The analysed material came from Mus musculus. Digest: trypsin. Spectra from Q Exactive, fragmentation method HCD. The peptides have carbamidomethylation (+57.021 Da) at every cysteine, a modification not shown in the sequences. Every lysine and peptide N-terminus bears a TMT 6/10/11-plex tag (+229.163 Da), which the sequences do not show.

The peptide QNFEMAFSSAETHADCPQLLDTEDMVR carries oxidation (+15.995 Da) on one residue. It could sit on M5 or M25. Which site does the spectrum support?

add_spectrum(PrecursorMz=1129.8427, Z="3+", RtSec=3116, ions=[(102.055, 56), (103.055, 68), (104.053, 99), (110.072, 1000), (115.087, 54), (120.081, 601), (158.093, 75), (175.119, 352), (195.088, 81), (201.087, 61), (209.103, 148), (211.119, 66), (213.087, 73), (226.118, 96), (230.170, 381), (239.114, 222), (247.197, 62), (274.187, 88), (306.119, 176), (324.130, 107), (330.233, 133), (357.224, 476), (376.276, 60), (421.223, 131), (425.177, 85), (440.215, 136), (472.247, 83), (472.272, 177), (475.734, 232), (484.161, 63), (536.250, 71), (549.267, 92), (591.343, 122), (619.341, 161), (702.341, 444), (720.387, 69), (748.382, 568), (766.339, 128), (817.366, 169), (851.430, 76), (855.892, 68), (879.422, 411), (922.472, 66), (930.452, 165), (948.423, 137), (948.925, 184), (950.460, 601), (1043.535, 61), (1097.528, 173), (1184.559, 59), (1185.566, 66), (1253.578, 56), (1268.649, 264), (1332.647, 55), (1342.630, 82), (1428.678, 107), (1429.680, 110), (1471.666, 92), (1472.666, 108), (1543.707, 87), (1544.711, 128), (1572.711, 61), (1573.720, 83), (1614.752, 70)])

The position is M25, as in QNFEMAFSSAETHADCPQLLDTEDM(ox)VR. The modification must be on M25, not on M5, to fit b5 at 879.422, b6 at 950.460 and b7 at 1097.528.

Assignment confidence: 99%
Interpreted peaks: 102.055 = Imm-E; 104.053 = Imm-M; 110.072 = Imm-H; 120.081 = Imm-F; 158.093 = y1-NH3; 175.119 = y1; 201.087 = int(AE); 209.103 = int(HA); 211.119 = int(TH-CO); 226.118 = int(PQ); 230.170 = tag ion; 239.114 = int(TH); 274.187 = y2; 324.130 = int(HAD); 330.233 = a1; 357.224 = y3-CH4SO; 421.223 = y3; 425.177 = int(THAD); 472.272 = b2; 484.161 = int(HADC); 536.250 = y4; 591.343 = a3; 619.341 = b3; 702.341 = y6-CH4SO; 720.387 = a4; 748.382 = b4; 766.339 = y6; 817.366 = y7-CH4SO; 851.430 = a5; 879.422 = b5; 930.452 = y8-CH4SO; 948.423 = b15²⁺; 948.925 = b15²⁺ M+1; 950.460 = b6; 1043.535 = y9-CH4SO; 1097.528 = b7; 1184.559 = b8; 1185.566 = b8 M+1; 1253.578 = b9-H2O; 1268.649 = y11-CH4SO; 1332.647 = y11; 1342.630 = b10; 1428.678 = y12-CH4SO; 1429.680 = y12-CH4SO M+1; 1471.666 = b11; 1472.666 = b11 M+1; 1543.707 = y13-CH4SO; 1544.711 = y13-CH4SO M+1; 1572.711 = b12; 1573.720 = b12 M+1; 1614.752 = y14-CH4SO